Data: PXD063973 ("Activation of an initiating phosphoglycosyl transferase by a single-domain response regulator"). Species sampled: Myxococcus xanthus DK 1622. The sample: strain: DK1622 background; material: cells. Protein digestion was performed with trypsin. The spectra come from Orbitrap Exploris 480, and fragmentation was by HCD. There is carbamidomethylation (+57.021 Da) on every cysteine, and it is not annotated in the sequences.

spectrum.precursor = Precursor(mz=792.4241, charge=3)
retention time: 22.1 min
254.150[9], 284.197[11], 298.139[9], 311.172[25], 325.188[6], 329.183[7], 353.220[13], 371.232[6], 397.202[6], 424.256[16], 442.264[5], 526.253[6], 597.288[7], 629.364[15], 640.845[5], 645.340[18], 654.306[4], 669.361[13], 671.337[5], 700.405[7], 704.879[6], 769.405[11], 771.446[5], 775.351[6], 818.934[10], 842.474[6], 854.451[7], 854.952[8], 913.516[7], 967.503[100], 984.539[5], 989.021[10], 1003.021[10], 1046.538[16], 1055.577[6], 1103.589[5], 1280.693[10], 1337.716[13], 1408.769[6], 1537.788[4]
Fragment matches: 629.364 y6, 700.405 y7, 771.446 y8, 842.474 y9, 913.516 y10, 984.539 y11, 1055.577 y12, 1280.693 y15, 640.845 y15^2, 1337.716 y16, 669.361 y16^2, 1408.769 y17, 704.879 y17^2, 1537.788 y18, 769.405 y18^2, 818.934 y19^2, 854.451 y20^2, 1003.021 y23^2, 1046.538 y24^2, 284.197 b3, 371.232 b4, 442.264 b5, 967.503 b10, 353.220 b4-18, 424.256 b5-18, 298.139 internal APE, 311.172 internal AAAP, 526.253 internal PEAVE, 597.288 internal PEAVEA, 854.952 y20^2 M+1
Proposed sequence: AVISAPEAVEAGPGAAAAAAAPAKDAK (0.99)
PTMs: none | Chemical formula: C103H171N29O35 | Monoisotopic mass: 2374.2492 Da | Intensity explained: 83% | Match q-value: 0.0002 | From protein: Large ribosomal subunit protein bL25 (rplY, Q1D293) | Protein positions: 181-207 | Taxon: Myxococcus xanthus | Peptide ends: one end was not made by the enzyme | Order taken from the database: A1-I3, P6-E7, P13-A15, P22-K27